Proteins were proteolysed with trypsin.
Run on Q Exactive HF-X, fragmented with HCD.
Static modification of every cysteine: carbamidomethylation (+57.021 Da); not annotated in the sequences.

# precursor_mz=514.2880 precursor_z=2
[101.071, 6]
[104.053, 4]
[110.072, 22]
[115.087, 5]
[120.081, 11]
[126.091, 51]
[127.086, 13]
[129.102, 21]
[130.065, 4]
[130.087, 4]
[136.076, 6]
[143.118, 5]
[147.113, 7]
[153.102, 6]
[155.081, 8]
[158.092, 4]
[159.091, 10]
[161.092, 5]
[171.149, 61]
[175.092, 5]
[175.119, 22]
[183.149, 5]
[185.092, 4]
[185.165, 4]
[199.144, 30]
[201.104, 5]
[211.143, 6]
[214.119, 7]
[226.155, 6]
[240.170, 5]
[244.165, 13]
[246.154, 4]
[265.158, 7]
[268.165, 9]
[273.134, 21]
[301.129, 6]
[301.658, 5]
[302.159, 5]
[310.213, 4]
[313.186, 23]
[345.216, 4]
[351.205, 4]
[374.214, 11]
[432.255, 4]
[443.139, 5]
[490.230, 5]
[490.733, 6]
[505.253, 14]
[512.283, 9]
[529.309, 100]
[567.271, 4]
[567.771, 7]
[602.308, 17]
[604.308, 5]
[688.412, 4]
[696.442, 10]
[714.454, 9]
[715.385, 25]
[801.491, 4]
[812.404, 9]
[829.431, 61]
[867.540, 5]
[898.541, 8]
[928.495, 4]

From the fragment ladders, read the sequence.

The precursor at m/z 514.2880 with charge 2+ has a neutral mass of 1026.561 Da.

Take water plus a proton (19.018) as the start and read the y series from the C-terminus:
y1 175.119: +156.101 = R
y3 432.255: +257.136 = a mass that would fit A + W, or E + K, or R + T
y4 529.309: +97.054 = P
y5 715.385: +186.076 = W
y6 829.431: +114.046 = N
y7 928.495: +99.064 = V
Step from the final y ion to the whole peptide (MH+): 99.07 = V

We read the b series from the N-terminus, starting from a proton (1.007):
b2 199.144: +198.137 = a gap consistent with V + V
b3 313.186: +114.042 = N

Partial sequence: VVNWP<gap 257.136>R.

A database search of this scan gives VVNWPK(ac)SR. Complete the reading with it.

257.136: K(ac)S, 257.138 by calculation
Peptide mass: 1026.561 Da (calculated).

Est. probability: 0.99
Peak labels:
- y4, 529.309
- a2, 171.149
- y6, 829.431
- imm K(ac)-NH3, 126.091
- b2, 199.144
- y5, 715.385
- b3, 313.186
- y1, 175.119
- internal-NW-CO, 273.134
- imm W, 159.091
- y4-NH3, 512.283
- internal-PK(ac), 268.165
- y6-NH3, 812.404
- internal-VN, 214.119
- y4++, 265.158
- internal-NW, 301.129
- internal-PK(ac)-CO, 240.170
- imm K(ac), 143.118
- y7, 928.495
- y1-NH3, 158.092
- y3, 432.255